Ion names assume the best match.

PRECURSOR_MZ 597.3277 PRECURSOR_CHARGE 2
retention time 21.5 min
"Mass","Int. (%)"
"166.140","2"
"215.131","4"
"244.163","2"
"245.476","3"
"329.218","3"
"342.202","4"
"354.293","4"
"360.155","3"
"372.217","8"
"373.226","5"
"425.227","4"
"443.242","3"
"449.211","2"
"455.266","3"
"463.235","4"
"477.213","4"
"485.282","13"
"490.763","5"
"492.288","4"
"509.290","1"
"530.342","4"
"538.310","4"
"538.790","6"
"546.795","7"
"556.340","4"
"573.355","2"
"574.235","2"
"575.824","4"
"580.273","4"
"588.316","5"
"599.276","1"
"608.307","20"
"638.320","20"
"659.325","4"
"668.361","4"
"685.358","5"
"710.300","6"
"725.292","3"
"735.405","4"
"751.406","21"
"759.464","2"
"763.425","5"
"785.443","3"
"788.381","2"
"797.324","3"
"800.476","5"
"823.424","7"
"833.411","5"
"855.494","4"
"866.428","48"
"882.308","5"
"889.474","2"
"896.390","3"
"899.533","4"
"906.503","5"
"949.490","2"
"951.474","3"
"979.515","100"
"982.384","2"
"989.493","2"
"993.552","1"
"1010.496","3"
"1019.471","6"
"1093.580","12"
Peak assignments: y4+ (372.217), y5+ (509.290), y6+ (638.320), y7+ (751.406), y8+ (866.428), y9+ (979.515), y10++ (546.795), b4+ (443.242), b5+ (556.340), b6+ (685.358), b5-H2O+ (538.310), parent-H2O++ (588.316), int. LLD (342.202)
Peptide call: TLLDIEHPAGK - 0.99
Elemental formula: C53H88N14O17; Mass error: -3.6 ppm; Intensity explained: 51%; Bonds covered: 7 of 10; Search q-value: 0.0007; Protein match: T-complex protein 1 subunit alpha (PDIGIT_LOCUS1737, A0A9W4XKS5); Measured neutral mass: 1192.641 Da; Specificity: one end was not made by the enzyme; Order taken from the database: P8-K11

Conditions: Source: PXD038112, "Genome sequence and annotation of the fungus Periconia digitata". Source organism: Periconia digitata. Sample conditions: strain: Y3 (CNCM I-4278); material: mycelium. The peptides result from digestion with trypsin. Instrument: timsTOF Pro.